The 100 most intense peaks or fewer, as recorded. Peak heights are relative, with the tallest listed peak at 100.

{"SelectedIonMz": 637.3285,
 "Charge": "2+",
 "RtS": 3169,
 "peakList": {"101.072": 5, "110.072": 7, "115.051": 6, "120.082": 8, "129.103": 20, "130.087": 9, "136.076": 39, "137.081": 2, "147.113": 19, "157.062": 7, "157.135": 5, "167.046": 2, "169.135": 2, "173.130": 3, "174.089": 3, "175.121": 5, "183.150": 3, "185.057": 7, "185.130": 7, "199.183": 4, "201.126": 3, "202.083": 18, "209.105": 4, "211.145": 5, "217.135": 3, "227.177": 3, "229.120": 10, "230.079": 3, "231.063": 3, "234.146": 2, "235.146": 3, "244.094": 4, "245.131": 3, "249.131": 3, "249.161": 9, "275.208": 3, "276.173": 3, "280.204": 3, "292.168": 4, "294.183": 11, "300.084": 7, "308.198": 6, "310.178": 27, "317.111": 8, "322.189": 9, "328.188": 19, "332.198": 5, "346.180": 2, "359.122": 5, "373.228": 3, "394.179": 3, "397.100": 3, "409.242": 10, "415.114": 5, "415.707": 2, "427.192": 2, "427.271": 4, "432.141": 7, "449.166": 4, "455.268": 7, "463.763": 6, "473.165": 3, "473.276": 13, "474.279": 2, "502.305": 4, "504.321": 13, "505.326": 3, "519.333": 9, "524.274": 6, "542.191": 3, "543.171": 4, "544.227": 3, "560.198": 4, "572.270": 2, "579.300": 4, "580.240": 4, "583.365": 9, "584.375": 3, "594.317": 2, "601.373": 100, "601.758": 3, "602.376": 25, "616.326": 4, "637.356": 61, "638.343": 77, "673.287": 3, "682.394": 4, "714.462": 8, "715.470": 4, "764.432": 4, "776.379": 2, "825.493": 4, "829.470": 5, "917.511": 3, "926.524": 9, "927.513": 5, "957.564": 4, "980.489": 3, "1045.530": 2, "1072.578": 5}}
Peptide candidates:
1. SNDDQIPPLFK, 99%
Modified residues: none
Elemental formula: C57H88N14O19
Error: +5.8 ppm
Backbone bonds with an ion: 8 of 10
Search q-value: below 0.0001
Protein: Carnitine O-acetyltransferase, mitochondrial (CAT2, P32796)
Precursor neutral mass: 1272.642 Da
Peaks accounted for: 101.07 Q immonium; 120.08 F immonium; 129.10 y1-H2O; 130.09 y1-NH3; 147.11 y1; 174.09 a2; 185.06 b2-NH3; 202.08 b2; 276.17 y2-H2O; 294.18 y2; 300.08 b3-NH3; 308.20 int IPP; 317.11 b3; 359.12 int DDQ; 415.11 b4-NH3; 432.14 b4; 455.27 int PPLF; 473.17 int NDDQ; 504.32 y4; 505.33 y4 M+1; 542.19 b5-H2O; 543.17 b5-NH3; 560.20 b5; 601.37 y5; 602.38 y5 M+1; 673.29 b6; 714.46 y6; 715.47 y6 M+1; 825.49 y7-NH3; 1072.58 y9

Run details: Species of origin: Saccharomyces cerevisiae. The study screens AMPylated (and phosphorylated) proteins in yeast mitochondria from wild-type cells and cells lacking the SelO-family AMPylase Fmp40. Percoll-purified mitochondria from both strains were analysed label-free, alongside Trx3-myc pull-downs from both backgrounds. A role for Atp16 serine 29 modification in ATP synthase coupling was then tested with point mutants. Sample details: material: mitochondria; genotype: fmp40 deletion; method: Orbitrap Exploris 480, DDA positive mode. Proteolysis was carried out with trypsin. MS2 fragmentation method: HCD.